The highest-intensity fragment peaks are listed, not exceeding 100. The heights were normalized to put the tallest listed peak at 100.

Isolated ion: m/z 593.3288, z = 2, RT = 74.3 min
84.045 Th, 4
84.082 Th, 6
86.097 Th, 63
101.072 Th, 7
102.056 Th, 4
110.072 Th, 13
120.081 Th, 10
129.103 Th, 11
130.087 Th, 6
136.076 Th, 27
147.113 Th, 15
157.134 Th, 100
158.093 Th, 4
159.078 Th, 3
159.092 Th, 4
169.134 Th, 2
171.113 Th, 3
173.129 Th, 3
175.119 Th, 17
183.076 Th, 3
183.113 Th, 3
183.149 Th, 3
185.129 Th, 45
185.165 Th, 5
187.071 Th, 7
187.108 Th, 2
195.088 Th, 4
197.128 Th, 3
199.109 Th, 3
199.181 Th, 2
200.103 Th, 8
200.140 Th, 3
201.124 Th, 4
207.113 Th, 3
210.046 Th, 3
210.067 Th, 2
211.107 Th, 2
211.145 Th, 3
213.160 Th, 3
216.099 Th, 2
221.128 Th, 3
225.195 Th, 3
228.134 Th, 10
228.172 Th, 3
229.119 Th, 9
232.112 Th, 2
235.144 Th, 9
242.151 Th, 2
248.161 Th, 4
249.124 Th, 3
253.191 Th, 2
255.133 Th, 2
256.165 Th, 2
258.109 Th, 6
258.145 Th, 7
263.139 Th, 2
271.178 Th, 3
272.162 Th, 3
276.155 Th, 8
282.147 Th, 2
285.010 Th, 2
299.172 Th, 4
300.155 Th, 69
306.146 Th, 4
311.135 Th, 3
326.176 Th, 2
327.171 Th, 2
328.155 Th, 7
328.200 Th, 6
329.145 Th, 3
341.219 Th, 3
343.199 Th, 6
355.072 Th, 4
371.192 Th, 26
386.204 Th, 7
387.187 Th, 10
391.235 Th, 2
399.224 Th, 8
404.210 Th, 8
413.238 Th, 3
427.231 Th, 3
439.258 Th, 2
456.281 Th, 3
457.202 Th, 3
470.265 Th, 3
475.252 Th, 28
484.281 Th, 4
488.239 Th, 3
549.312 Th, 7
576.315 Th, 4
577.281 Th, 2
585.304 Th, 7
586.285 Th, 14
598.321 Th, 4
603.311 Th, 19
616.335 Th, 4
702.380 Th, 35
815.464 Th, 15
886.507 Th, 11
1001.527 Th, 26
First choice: ALDALVQAQEK (confidence 99%)
Modified residues: none
Fragment annotation:
84.045  imm. E-H2O
84.082  imm. K-NH3
86.097  imm. L/I
101.072  imm. Q
102.056  imm. E
129.103  y1-H2O+
130.087  y1-NH3+
147.113  y1+
157.134  a2+
159.078  int DA-CO
185.129  b2+
185.165  int LV-CO
187.071  int DA
200.103  int QA
200.140  int VQ-CO
201.124  int LD-CO
213.160  int LV
228.134  int VQ
229.119  int LD
258.109  int QE
258.145  y2-H2O+
272.162  a3+
276.155  y2+
282.147  b3-H2O+
299.172  int VQA
300.155  b3+
311.135  int AQE-H2O
329.145  int AQE
341.219  int LVQ
343.199  a4+
371.192  b4+
386.204  y3-H2O+
387.187  y3-NH3+
399.224  int DALV
404.210  y3+
413.238  int LDAL
427.231  int VQAQ
456.281  a5+
457.202  int QAQE
475.252  y4+
484.281  b5+
585.304  y5-H2O+
586.285  y5-NH3+
603.311  y5+
702.380  y6+
815.464  y7+
886.507  y8+
1001.527  y9+

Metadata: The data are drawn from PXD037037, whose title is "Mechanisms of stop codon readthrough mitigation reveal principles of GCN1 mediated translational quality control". Species in the dataset: Caenorhabditis elegans and Homo sapiens. The sample was digested using trypsin. Data were collected with HCD fragmentation on Q Exactive HF.